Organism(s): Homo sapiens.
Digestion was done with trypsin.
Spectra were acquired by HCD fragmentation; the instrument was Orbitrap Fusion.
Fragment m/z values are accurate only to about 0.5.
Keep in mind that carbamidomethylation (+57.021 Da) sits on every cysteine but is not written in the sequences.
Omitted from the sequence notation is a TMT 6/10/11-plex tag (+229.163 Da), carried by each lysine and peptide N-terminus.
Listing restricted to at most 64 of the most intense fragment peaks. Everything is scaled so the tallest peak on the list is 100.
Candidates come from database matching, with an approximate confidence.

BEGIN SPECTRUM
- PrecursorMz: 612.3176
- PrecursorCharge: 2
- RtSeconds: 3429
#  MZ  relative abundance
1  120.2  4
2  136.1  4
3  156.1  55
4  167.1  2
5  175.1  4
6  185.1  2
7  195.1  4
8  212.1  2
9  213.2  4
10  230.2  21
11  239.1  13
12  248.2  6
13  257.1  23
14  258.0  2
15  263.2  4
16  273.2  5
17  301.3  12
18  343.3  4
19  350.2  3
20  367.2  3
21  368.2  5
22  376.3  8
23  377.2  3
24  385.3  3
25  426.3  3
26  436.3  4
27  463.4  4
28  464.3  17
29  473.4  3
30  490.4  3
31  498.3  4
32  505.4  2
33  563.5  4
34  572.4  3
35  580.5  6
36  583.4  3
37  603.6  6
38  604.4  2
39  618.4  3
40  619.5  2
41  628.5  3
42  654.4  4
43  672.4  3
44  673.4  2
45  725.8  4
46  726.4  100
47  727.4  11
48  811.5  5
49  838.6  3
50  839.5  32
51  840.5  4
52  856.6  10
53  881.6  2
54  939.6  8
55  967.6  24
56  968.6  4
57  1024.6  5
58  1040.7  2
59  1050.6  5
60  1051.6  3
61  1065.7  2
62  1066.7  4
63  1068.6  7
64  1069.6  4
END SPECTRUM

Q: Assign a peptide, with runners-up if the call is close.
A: AYFDLQTH (prob. 0.99)

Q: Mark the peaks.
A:
ion	m/z
b4	726.4
y1	156.1
b5	839.5
b6	967.6
y2	257.1
b2	464.3
y2-H2O	239.1
b1	301.3
b4 iso1	727.4
a6	939.6
b7	1068.6
b7-H2O	1050.6
a1	273.2
a5	811.5
y3-NH3	368.2
b6 iso1	968.6
imm(Y)	136.1
a2	436.3
y4	498.3
imm(F)	120.2
b5 iso1	840.5
b7 iso1	1069.6
a3	583.4
y3-H2O	367.2
y3	385.3

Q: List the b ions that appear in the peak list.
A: b1, b2, b4, b5, b6 and b7.